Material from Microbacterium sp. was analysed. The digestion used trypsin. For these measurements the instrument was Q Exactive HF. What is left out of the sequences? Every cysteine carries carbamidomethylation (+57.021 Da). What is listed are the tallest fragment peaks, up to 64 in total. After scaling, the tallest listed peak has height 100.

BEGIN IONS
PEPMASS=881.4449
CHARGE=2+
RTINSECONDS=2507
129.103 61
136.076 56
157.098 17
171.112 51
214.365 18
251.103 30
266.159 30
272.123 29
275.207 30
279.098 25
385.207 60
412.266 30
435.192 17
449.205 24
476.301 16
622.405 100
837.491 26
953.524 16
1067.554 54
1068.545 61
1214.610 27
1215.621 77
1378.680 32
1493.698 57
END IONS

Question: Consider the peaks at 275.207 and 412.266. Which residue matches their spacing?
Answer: Difference 137.059, in line with histidine (H) (residue mass 137.059).

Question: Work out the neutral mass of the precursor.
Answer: Neutral mass: 1760.875 Da; formula: (m/z − 1.00728) × 2.

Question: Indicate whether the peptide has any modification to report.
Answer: Nope.

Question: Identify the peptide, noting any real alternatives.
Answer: LGVDYFDDSQPLHKK
P(correct): 99%
Not ruled out: nothing close

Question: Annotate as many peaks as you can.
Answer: {"129.103": "y(1)-H2O+", "136.076": "imm(Y)", "157.098": "int. GV", "171.112": "b(2)+", "251.103": "int. DY-CO", "266.159": "int. HK", "272.123": "int. GVD", "275.207": "y(2)+", "279.098": "int. DY", "385.207": "b(4)+", "412.266": "y(3)+", "622.405": "y(5)+", "837.491": "y(7)+", "1067.554": "y(9)+", "1214.610": "y(10)+"}